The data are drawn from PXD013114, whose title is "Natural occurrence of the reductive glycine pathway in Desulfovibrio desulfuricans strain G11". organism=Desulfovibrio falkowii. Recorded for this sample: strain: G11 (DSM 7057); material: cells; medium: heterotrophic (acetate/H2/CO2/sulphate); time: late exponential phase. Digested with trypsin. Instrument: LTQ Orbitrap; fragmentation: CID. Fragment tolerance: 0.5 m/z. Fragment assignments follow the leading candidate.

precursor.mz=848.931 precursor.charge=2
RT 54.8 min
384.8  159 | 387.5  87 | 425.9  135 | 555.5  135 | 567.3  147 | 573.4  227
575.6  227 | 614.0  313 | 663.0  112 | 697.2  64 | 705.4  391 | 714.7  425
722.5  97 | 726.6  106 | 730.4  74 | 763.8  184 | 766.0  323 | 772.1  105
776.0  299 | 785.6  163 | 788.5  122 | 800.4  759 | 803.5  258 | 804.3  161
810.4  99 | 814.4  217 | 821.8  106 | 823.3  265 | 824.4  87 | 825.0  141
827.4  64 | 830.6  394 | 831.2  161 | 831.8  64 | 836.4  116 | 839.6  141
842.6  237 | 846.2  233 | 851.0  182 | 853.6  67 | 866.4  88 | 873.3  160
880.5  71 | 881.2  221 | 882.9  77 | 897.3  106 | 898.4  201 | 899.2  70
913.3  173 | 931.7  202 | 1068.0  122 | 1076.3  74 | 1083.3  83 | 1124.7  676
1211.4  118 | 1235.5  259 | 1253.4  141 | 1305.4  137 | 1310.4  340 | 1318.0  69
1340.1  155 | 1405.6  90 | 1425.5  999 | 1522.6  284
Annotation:
614.0: y5
800.4: y7
913.3: y8
1124.7: y11
1253.4: y12
714.7: y14++
763.8: y15++
897.3: b10
1083.3: b12
1211.4: b13
1310.4: b14
1425.5: b15
1522.6: b16
1235.5: y12-H2O
705.4: y14-H2O++
839.6: precursor-H2O++
Suggested sequence: VAVSSEGPGLDAQVDPR
P(correct): 0.99
Chemical formula: C71H117N21O27 | Theoretical neutral mass: 1695.8428 Da | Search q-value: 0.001 | Protein: NifB/NifX family molybdenum-iron cluster-binding protein (Defa_03290, A0ABQ0E5B5) | Neutral mass: 1695.847 Da | Order not fixed by the main ion series: V1-A2, G7-G9, D11-A12